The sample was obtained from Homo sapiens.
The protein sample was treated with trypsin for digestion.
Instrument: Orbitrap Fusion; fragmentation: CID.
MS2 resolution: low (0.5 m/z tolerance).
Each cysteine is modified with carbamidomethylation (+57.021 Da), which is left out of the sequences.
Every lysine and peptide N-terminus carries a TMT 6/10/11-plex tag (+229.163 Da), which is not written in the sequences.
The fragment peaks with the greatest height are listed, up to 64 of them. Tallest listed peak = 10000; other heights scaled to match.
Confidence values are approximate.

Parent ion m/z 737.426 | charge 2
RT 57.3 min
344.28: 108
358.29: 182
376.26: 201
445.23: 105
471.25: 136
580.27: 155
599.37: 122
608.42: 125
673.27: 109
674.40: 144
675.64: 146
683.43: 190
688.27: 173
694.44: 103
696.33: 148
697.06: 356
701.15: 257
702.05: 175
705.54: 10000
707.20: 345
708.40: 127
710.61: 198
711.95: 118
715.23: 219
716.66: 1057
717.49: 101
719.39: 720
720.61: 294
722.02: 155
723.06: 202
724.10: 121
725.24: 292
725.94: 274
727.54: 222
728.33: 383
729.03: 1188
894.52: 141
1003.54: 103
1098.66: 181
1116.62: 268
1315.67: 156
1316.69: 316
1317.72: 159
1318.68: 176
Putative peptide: QLQQQNEK (90%)
PTMs: only the fixed ones
Molecular formula: C57[13C]8H110N16[15N]2O20
Matched intensity: 5%
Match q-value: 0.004
Protein's organism: Homo sapiens
Measured neutral mass: 1472.837 Da
Peak annotations:
y1 376.26
b4 727.54
parent-H2O++ 728.33
y7 1116.62